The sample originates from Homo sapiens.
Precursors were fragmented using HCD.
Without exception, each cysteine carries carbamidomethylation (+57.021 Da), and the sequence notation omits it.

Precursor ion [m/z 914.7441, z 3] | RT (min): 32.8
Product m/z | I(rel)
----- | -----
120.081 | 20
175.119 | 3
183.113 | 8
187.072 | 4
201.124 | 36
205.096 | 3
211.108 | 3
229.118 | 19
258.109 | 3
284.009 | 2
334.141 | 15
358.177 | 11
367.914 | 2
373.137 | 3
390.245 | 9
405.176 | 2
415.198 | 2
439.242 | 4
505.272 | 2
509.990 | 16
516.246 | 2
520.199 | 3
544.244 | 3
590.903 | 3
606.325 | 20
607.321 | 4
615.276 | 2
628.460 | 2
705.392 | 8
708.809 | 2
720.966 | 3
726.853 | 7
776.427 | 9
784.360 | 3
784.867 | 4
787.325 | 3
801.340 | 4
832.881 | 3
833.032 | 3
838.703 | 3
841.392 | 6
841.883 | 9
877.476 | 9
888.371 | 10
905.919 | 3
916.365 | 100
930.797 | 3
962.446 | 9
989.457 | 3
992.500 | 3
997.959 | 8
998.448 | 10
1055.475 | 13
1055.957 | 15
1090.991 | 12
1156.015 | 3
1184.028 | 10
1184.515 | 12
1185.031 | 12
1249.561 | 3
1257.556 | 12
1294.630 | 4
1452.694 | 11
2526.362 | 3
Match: EVFGEADANQNN[Deamidated]GTSSQDTAVTDSKR - very high, 98%
Modified residues: deamidation on N12
Molecular formula: C109H172N34O49
Calculated mass: 2741.2012 Da
Precursor mass error: +3.4 ppm
Matched intensity: 75%
Protein match: Myelin basic protein (MBP, P02686)
Protein's organism: Homo sapiens
Residues the ladder does not order: E1-V2, G4-E5, N9-Q10, G13-T14, S15-Q17, S24-K25
Peaks accounted for: 175.119 (y1) | 390.245 (y3) | 505.272 (y4) | 606.325 (y5) | 705.392 (y6) | 776.427 (y7) | 877.476 (y8) | 439.242 (y8 2+) | 992.500 (y9) | 1294.630 (y12) | 1452.694 (y14) | 726.853 (y14 2+) | 784.360 (y15 2+) | 841.392 (y16 2+) | 962.446 (y18 2+) | 997.959 (y19 2+) | 1055.475 (y20 2+) | 1090.991 (y21 2+) | 1184.028 (y23 2+) | 1257.556 (y24 2+) | 838.703 (y24 3+) | 229.118 (b2) | 832.881 (y16-NH3 2+) | 989.457 (y19-NH3 2+) | 211.108 (b2-H2O) | 358.177 (b3-H2O) | 415.198 (b4-H2O) | 544.244 (b5-H2O) | 615.276 (b6-H2O) | 801.340 (b8-H2O) | 916.365 (b9-NH3) | 201.124 (a2) | 187.072 (int GE) | 205.096 (int FG) | 258.109 (int GEA) | 334.141 (int FGE) | 373.137 (int GEAD) | 405.176 (int FGEA) | 120.081 (immonium F) | 784.867 (y15 2+ M+1)